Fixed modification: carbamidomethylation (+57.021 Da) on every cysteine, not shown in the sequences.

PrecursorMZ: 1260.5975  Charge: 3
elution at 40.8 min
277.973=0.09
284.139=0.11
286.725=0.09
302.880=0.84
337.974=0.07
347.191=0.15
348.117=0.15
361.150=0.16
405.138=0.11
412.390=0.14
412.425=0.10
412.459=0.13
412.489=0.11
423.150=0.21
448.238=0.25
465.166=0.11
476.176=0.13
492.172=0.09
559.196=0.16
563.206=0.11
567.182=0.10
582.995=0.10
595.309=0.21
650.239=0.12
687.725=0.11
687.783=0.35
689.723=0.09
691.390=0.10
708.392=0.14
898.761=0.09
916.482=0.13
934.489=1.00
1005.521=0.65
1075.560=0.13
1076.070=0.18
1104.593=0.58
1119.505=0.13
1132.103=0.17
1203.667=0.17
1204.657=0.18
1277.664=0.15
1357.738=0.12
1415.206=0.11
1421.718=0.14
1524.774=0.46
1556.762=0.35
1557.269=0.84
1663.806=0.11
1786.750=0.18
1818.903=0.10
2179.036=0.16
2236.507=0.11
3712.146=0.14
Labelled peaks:
347.191: y3
448.238: y4
595.309: y5
708.392: y6
934.489: y8
1005.521: y9
1104.593: y10
1203.667: y11
1421.718: y13
1075.560: y19++
1132.103: y20++
1277.664: y22++
1415.206: y24++
1556.762: y26++
423.150: b4
1786.750: b15
916.482: y8-H2O
1357.738: y13-CH4SO
348.117: b3-H2O
405.138: b4-H2O
476.176: b5-H2O
563.206: b6-H2O
650.239: b7-H2O
284.139: int PW
559.196: int PWCD
567.182: int CDYQ
1076.070: y19++ isotope
1557.269: y26++ isotope
Candidate: DSYGASSPWCDYQLRPNFTIAM(ox)VVAPELFTAEK 0.99
Elemental formula: C170H251N41O53S2
Calculated mass: 3778.7647 Da
Error: +1.6 ppm
Share of listed intensity explained: 62%
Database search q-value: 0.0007
Protein match: Glycogen debranching enzyme (Agl, F8VPN4)
Position in protein: 1364-1396
Organism: Mus musculus
Observed mass: 3778.771 Da
Stretches of unproven order: D1-G4, A5-S7, P8-W9, C10-D11, Y12-Q13, P16-I20, A21-M22, P26-E27, A31-K33

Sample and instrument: Taxonomy: Mus musculus. Sample details: treatment: anti-MCCA antibody pull-down. Peptides were produced with trypsin as the protease. Peptides were fragmented with HCD and the spectra were recorded on Q Exactive.